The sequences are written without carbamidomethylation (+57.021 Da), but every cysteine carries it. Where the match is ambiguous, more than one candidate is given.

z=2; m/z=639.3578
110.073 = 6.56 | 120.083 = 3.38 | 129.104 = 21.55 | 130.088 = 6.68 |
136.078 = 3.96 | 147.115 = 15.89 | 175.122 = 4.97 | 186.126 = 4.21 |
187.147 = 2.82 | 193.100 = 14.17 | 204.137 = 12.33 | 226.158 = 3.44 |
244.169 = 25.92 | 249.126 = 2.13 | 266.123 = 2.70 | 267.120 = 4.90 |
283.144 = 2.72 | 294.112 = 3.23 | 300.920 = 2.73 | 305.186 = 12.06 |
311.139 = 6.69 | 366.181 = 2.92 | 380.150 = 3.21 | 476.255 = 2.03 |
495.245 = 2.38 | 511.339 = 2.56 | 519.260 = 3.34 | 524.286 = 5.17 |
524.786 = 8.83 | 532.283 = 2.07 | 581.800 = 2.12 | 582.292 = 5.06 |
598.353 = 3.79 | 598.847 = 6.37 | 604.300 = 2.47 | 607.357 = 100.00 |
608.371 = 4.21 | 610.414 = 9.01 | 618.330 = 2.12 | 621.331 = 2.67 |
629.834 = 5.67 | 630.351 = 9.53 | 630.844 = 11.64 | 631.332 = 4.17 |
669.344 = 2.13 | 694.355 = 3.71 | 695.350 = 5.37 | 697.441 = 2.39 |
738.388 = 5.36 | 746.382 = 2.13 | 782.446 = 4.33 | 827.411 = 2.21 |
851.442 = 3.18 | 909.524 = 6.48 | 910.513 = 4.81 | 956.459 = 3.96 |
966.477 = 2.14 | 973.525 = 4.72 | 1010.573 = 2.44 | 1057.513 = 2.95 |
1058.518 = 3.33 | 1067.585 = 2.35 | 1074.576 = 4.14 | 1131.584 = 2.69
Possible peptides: {"RIGALVSM[+15.9949]ETGK": "confident"}
Modifications: oxidation on M8 | Chemical formula: C53H96N16O18S | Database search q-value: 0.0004 | Species: Brochothrix thermosphacta | Precursor neutral mass: 1276.701 Da | Residues whose order the peaks leave open: R1-G3, A4-L5, M8-E9
Explained peaks:
| m/z | ion |
|---|---|
| 607.357 | parent-64^2 |
| 129.104 | y1-18 |
| 147.115 | y1 |
| 204.137 | y2 |
| 305.186 | y3 |
| 630.844 | parent-17^2 |
| 630.351 | parent-18^2 |
| 610.414 | b6 |
| 130.088 | y1-17 |
| 909.524 | b9-64 |
| 973.525 | b9 |
| 186.126 | y2-18 |
| 1074.576 | b10 |
| 511.339 | b5 |
| 604.300 | y6-64 |
| 1010.573 | b10-64 |
| 697.441 | b7 |
| 476.255 | y9^2 |

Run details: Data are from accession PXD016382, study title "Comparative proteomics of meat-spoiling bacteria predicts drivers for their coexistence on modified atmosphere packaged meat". Sample details: material: bacterial cells; medium: meat simulation medium; time: exponential growth phase. Enzyme: trypsin. The peptide ions were fragmented by HCD; the mass spectrometer was Q Exactive HF-X.